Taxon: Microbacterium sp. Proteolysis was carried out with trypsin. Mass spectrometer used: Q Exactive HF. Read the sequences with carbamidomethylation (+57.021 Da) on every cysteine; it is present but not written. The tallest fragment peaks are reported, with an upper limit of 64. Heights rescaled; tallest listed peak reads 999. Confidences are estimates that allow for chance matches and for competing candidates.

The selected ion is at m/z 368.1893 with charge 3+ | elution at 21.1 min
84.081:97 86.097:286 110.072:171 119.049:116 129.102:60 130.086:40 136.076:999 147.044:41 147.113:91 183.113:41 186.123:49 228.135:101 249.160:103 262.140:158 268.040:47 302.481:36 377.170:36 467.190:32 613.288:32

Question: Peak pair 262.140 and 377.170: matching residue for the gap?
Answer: Delta = 115.030; match: aspartate (D) (residue mass 115.027).

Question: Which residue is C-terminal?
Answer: Residue: lysine (K).

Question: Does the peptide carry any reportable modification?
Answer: Modifications to report: none.

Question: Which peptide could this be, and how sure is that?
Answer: YLNVHVDDK
Confidence in the match: 0.99

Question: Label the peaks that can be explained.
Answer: 84.081 [imm(K-NH3)] | 86.097 [imm(L/I)] | 110.072 [imm(H)] | 129.102 [y1-H2O] | 130.086 [y1-NH3] | 136.076 [imm(Y)] | 147.113 [y1] | 228.135 [internal LN] | 249.160 [a2] | 262.140 [y2] | 377.170 [y3] | 467.190 [internal HVDD] | 613.288 [y5]